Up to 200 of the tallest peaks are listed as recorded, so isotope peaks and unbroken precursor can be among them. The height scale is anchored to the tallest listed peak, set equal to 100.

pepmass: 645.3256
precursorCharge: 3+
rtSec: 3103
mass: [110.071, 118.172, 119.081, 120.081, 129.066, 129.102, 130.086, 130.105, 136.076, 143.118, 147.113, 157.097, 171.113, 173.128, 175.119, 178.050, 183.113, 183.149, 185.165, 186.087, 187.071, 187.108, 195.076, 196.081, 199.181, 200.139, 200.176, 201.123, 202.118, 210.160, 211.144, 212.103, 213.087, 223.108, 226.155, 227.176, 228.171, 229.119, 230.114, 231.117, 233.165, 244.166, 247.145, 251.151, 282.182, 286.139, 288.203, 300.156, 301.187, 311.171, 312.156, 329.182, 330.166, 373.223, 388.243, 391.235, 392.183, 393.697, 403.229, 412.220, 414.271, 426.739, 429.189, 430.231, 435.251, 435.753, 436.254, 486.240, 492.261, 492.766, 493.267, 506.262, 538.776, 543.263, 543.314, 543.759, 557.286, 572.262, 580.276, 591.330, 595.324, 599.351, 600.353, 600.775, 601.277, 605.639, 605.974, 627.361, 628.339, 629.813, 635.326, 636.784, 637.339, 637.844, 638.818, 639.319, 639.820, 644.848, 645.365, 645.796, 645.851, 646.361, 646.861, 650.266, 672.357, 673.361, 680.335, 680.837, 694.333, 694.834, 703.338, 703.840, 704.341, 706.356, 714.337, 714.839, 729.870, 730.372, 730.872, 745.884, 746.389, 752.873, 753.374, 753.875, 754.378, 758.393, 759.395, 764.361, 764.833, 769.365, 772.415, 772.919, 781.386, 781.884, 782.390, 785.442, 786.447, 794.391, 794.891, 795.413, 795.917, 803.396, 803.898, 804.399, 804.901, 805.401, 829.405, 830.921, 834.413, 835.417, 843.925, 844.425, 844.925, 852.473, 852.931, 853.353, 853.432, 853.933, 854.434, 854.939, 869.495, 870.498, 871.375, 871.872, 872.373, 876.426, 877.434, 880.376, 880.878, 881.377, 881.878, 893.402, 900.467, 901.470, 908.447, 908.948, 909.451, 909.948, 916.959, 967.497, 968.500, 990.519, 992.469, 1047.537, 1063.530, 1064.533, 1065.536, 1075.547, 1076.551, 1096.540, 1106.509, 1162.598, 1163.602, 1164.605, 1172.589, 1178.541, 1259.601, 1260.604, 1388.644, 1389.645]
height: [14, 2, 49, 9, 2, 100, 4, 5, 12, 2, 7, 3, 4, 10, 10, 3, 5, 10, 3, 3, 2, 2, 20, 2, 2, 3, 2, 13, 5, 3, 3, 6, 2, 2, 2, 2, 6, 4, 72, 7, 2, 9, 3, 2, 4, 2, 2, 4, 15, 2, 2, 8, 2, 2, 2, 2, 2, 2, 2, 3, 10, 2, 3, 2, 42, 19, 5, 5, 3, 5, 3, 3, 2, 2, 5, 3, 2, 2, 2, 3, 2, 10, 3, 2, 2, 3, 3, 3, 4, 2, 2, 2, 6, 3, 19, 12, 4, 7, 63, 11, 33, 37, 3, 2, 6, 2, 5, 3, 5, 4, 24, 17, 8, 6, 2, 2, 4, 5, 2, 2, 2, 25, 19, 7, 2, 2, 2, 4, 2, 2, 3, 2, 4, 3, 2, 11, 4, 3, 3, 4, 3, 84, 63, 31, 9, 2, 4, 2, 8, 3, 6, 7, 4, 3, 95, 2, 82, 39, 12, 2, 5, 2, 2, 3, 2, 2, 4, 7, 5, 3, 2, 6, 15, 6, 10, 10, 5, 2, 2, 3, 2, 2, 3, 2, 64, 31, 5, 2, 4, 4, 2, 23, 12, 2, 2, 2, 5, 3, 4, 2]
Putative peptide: TQVTVEYEDNRPVRID 0.99
Modifications: none
Formula: C82H132N24O30
Monoisotopic mass: 1932.9541 Da
Explained intensity: 51%
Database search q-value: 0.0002
Specificity: one end was not made by the enzyme
Marked peaks: Y immonium at 136.076; int(VT-CO) at 173.128; int(VT-H2O) at 183.113; int(VT) at 201.123; y3²⁺ at 202.118; b2-H2O at 212.103; b2-NH3 at 213.087; y2-H2O at 229.119; b2 at 230.114; b2 13C at 231.117; a3 at 301.187; b3-H2O at 311.171; b3-NH3 at 312.156; b3 at 329.182; int(TVE) at 330.166; int(VEY) at 392.183; y3 at 403.229; b4-H2O at 412.220; y7-NH3²⁺ at 426.739; b4 at 430.231; y7²⁺ at 435.251; y7²⁺ 13C at 435.753; y7²⁺ 13C2 at 436.254; y8²⁺ at 492.766; y8²⁺ 13C at 493.267; y9²⁺ at 557.286; y5 at 599.351; y5 13C at 600.353; y10-H2O²⁺ at 629.813; y10²⁺ at 638.818; y10²⁺ 13C at 639.319; y10²⁺ 13C2 at 639.820; y11-H2O²⁺ at 694.333; y11-H2O²⁺ 13C at 694.834; y11²⁺ at 703.338; y11²⁺ 13C at 703.840; y11²⁺ 13C2 at 704.341; y12²⁺ at 752.873; y12²⁺ 13C at 753.374; y12²⁺ 13C2 at 753.875; y12²⁺ 13C3 at 754.378; y13-H2O²⁺ at 794.391; y13-H2O²⁺ 13C at 794.891; y13²⁺ at 803.396; y13²⁺ 13C at 803.898; y13²⁺ 13C2 at 804.399; y13²⁺ 13C3 at 804.901; y14-H2O²⁺ at 843.925; b14²⁺ at 844.425; b14²⁺ 13C at 844.925; y7-NH3 at 852.473; y14²⁺ at 852.931; y14²⁺ 13C at 853.432; y14²⁺ 13C2 at 853.933; y14²⁺ 13C3 at 854.434; y7 at 869.495; y7 13C at 870.498; y15-NH3²⁺ at 908.447; y15-NH3²⁺ 13C at 908.948; y15-NH3²⁺ 13C2 at 909.451; y15-NH3²⁺ 13C3 at 909.948; y15²⁺ at 916.959; y8-NH3 at 967.497; y8-NH3 13C at 968.500; y9-NH3 at 1096.540; y10-NH3 at 1259.601; y10-NH3 13C at 1260.604; y11-NH3 at 1388.644; y11-NH3 13C at 1389.645

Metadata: Peptides were generated by digestion with trypsin. Acquisition details: instrument Orbitrap Exploris 480, fragmentation HCD.